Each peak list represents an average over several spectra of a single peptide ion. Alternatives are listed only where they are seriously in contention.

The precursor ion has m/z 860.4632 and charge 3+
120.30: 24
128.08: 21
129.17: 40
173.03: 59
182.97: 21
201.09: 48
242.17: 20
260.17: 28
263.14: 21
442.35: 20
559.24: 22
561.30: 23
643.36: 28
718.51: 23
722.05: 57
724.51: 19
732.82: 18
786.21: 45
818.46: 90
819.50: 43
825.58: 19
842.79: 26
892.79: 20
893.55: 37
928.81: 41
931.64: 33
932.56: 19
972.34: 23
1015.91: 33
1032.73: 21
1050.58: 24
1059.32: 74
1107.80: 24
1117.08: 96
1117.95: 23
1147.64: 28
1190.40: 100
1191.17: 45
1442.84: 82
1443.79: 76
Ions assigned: 260.17 (y2), 561.30 (y5), 818.46 (y8), 931.64 (y9), 1032.73 (y10), 1442.84 (y15), 722.05 (y15²⁺), 786.21 (y16²⁺), 842.79 (y17²⁺), 892.79 (y18²⁺), 928.81 (y19²⁺), 972.34 (y20²⁺), 1015.91 (y21²⁺), 1059.32 (y22²⁺), 1117.08 (y23²⁺), 1190.40 (y24²⁺), 201.09 (b2), 129.17 (y1-H2O), 242.17 (y2-H2O), 643.36 (y6-NH3), 1107.80 (y23-H2O²⁺), 173.03 (a2), 1050.58 (y22-NH3²⁺ or y22-H2O²⁺), 819.50 (y8 13C), 932.56 (y9 13C), 1443.79 (y15 13C)
Possible identities:
* VTFDSSSATLKPAGANTLTGVAMVLK (0.99)
Modified residues: none; Calculated mass: 2578.3676 Da; Matched intensity: 78%; Bonds covered: 15 of 25; Protein match: Probable lipoprotein YiaD (yiaD, P37665); Position in protein: 114-139; Taxon: Escherichia coli

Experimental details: Sample origin: Escherichia coli. Precursor fragmentation: HCD. Expect fragment mass errors of up to 0.5 m/z.